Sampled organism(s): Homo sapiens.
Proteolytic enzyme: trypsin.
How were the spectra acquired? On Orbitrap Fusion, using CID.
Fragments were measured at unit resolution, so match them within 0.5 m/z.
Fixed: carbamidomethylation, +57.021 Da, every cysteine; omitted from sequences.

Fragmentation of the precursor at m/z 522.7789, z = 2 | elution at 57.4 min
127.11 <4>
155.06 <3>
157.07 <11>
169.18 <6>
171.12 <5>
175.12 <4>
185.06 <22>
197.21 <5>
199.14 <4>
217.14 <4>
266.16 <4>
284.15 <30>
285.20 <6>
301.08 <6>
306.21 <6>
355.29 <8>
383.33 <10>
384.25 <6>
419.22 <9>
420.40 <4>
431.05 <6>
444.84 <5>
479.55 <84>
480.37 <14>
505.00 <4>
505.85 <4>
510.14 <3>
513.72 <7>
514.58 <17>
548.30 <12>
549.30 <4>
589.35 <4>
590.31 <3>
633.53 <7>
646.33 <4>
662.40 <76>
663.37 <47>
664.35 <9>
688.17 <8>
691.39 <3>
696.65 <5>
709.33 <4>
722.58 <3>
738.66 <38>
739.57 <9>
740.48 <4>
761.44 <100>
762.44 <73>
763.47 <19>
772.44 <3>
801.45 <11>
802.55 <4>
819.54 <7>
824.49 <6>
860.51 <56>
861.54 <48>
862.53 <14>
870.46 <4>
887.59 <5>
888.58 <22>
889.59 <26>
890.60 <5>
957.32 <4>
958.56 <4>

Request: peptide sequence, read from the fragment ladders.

Charge 2+ and m/z 522.7789 put the neutral mass of the precursor at 1043.543 Da.

The y ions, taken from the C-terminus, build up from water plus a proton (19.018):
y1 175.12: +156.10 = R
y2 306.21: +131.09 = M
y3 419.22: +113.01 = L/I
y4 548.30: +129.08 = E
y5 662.40: +114.10 = N
y6 761.44: +99.04 = V
y7 860.51: +99.07 = V
Whole peptide (MH+) minus the last y ion: 184.04 = a gap that fits A + L/I, or P + S (order open)

Beginning at a proton (1.007), read the b ions from the N-terminus:
b2 185.06: +184.05 = a gap that fits A + L/I, or P + S (order open)
b3 284.15: +99.09 = V
b4 383.33: +99.18 = V
b? 870.46: +487.13 = a gap of unknown composition
From the last b ion to the whole peptide (MH+, less water): 156.08 = R

The steps fix <184.05>VVNELMR, where a mass stands for residues that they leave open. L is written for L/I.

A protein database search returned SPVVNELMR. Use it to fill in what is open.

184.05 Da is SP, whose residues add up to 184.085.
Whole peptide: calculated 1043.543 Da, measured 1043.543.

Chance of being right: 0.99
Explained peaks:
157.07 → a2 or y1-H2O
175.12 → y1
185.06 → b2
266.16 → b3-H2O
284.15 → b3
306.21 → y2
355.29 → a4
383.33 → b4
419.22 → y3
479.55 → y8^2
514.58 → precursor-NH3^2
548.30 → y4
549.30 → y4+i
662.40 → y5
761.44 → y6
860.51 → y7
870.46 → b8